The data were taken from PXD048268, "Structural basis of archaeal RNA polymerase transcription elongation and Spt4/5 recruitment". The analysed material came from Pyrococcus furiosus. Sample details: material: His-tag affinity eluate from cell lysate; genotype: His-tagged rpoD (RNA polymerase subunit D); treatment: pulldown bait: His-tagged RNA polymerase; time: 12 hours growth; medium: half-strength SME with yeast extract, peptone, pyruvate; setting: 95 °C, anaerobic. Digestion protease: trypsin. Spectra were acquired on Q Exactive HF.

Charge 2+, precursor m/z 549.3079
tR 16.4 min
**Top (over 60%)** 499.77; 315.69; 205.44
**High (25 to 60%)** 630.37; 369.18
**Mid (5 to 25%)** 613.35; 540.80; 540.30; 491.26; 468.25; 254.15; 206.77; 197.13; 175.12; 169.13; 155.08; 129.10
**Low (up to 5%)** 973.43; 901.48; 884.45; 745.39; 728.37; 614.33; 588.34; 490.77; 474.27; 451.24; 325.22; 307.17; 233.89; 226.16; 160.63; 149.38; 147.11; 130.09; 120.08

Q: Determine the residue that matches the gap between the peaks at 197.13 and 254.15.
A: Observed 57.02, residue mass 57.02, matched to glycine (G).

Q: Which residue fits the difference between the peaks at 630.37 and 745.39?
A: Delta = 115.02; match: aspartate (D) (residue mass 115.03).

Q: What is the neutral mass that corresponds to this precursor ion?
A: The expression (m/z − 1.00728) × 2 evaluates to 1096.601 Da.

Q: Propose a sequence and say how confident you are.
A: VPGVDPTRTR (0.99)

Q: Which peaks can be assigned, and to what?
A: y1 (175.12), y5 (630.37), y5^2 (315.69), y6 (745.39), y8 (901.48), y8^2 (451.24), y9^2 (499.77), b2 (197.13), b3 (254.15), b5 (468.25), y5-NH3 (613.35), y5-NH3^2 (307.17), y6-NH3 (728.37), y8-NH3 (884.45), y9-H2O^2 (490.77), y9-NH3^2 (491.26), a2 (169.13), a3 (226.16), parent-H2O^2 (540.30), parent-NH3^2 (540.80), internal PG (155.08), internal PGVD (369.18)

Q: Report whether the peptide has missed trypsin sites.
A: 1 skipped, after R8.

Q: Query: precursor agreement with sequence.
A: Calculated m/z: 549.3067; error: +2.1 ppm.

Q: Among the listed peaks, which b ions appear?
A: b2, b3 and b5.

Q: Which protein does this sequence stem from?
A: DNA-directed RNA polymerase subunit Rpo1C (rpo1C, Q8U0M5), residues 258 to 267.